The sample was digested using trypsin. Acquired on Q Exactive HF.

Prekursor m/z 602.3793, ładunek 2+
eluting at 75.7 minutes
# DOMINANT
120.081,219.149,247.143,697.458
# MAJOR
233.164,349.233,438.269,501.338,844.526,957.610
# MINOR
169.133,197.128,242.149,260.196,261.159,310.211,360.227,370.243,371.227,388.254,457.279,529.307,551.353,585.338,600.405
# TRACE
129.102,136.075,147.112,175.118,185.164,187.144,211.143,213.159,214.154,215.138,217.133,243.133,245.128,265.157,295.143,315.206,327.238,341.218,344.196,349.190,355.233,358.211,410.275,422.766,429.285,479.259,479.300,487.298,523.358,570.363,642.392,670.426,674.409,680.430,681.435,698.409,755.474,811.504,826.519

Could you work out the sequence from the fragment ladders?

Precursor neutral mass is 1202.744 Da (m/z 602.3793, charge state 2+).

The y ions, taken from the C-terminus, build up from water plus a proton (19.018):
y1 147.112: +128.094 = K
y2 260.196: +113.084 = L/I
y3 388.254: +128.058 = Q
y4 501.338: +113.084 = L/I
y5 600.405: +99.067 = V
y6 697.458: +97.053 = P
y7 844.526: +147.068 = F
y8 957.610: +113.084 = L/I
Going from the last y ion to the whole peptide (MH+): 246.14 = a gap (could be F + V, in either order)

b ladder from the N-terminus, baseline proton = 1.007:
b2 247.143: +246.136 = a gap (could be F + V, in either order)
b3 360.227: +113.084 = L/I

Result: [246.136 Da]LFPVLQLK, incomplete where a mass is shown. Mass does not tell L from I, so L stands for either.

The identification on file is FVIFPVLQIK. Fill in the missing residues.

246.136 Da is FV, whose residues add up to 246.137.
The peptide's calculated mass is 1202.743 Da.

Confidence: near certain
Assigned peaks: 219.149: a2; 247.143: b2; 697.458: y6; 120.081: Imm-F; 844.526: y7; 957.610: y8; 438.269: internal PVLQ; 349.233: y6^2+; 501.338: y4; 233.164: internal IF-28; 360.227: b3; 551.353: internal PVLQI; 197.128: internal PV; 310.211: internal PVL; 388.254: y3; 261.159: internal IF; 242.149: internal LQ; 169.133: internal PV-28; 371.227: y3-17; 370.243: y3-18; 457.279: internal VIFP; 600.405: y5; 260.196: y2; 213.159: internal VI; 147.112: y1; 185.164: internal VI-28; 344.196: internal FPV; 422.766: y7^2+; 355.233: internal LQI; 245.128: internal FP; 129.102: y1-18; 358.211: internal IFP; 680.430: y6-17; 341.218: internal VLQ; 217.133: internal FP-28; 214.154: internal LQ-28